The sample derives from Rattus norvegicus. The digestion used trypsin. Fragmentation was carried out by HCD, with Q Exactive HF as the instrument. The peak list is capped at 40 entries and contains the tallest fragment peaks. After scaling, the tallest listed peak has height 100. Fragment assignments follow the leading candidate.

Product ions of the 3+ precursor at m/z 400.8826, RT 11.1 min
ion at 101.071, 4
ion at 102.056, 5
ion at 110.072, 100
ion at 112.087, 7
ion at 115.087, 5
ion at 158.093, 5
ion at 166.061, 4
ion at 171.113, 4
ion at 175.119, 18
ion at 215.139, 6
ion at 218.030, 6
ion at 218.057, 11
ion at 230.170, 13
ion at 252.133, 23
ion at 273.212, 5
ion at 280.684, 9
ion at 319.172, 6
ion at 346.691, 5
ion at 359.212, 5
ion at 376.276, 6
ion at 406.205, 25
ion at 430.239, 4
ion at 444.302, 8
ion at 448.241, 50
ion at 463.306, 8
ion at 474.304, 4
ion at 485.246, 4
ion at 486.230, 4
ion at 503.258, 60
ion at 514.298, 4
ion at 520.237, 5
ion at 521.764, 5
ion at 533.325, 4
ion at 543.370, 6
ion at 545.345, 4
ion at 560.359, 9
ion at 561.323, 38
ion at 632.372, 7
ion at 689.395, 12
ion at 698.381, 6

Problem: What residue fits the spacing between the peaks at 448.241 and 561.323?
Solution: Here the gap is 113.082, a match for leucine or isoleucine (L/I) with its residue mass of 113.084.

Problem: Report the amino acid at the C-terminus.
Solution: Arginine, symbol R.

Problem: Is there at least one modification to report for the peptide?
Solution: Yes, it bears a TMT 6/10/11-plex tag on the N-terminus and dioxidation on W1.

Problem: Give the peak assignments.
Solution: y1 (175.119), y3 (319.172), y4 (406.205), y5 (503.258), y5²⁺ (252.133), b1 (448.241), b2 (561.323), b3 (698.381), y1-NH3 (158.093), y5-NH3 (486.230), a2 (533.325), immonium H (110.072), immonium R-NH3 (112.087), intact tag (230.170)

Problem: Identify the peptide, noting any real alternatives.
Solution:
* (+229.16)-W(+31.99)IHPSSGR [90%]